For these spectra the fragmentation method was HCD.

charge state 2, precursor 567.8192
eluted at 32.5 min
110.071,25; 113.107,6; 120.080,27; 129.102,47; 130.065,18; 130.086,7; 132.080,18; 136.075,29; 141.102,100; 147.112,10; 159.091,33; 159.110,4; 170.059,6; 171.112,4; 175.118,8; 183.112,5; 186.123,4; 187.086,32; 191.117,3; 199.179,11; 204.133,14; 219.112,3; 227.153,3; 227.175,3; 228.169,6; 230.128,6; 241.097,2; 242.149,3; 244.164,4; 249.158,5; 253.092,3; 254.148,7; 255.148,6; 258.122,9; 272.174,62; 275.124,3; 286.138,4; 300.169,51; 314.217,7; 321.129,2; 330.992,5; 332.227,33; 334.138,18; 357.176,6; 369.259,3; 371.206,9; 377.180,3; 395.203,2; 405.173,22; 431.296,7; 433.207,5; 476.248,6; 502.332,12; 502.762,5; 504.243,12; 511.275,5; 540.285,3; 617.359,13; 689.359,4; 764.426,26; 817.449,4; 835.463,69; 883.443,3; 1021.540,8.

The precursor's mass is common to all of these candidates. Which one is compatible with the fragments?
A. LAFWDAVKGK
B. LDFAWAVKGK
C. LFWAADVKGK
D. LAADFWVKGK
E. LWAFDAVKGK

Candidate E, LWAFDAVKGK. b and y ions matched in the spectrum: 8 for A, 7 for B, 7 for C, 6 for D and 12 for E.

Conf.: 99%
Annotation:
- y1, 147.112
- y2, 204.133
- y3, 332.227
- y4, 431.296
- y5, 502.332
- y6, 617.359
- y7, 764.426
- y8, 835.463
- y9, 1021.540
- y9(2+), 511.275
- b2, 300.169
- b3, 371.206
- y1-18, 129.102
- y1-17, 130.086
- y2-18, 186.123
- y3-18, 314.217
- y8-18, 817.449
- y9-17(2+), 502.762
- a2, 272.174
- internal AV, 171.112
- internal AF-28, 191.117
- internal AF, 219.112
- internal VK, 228.169
- internal WA-28, 230.128
- internal WA, 258.122
- internal DAV, 286.138
- internal AFD, 334.138
- internal AFDA, 405.173
- internal FDAV, 433.207
- immonium F, 120.080
- immonium W, 159.091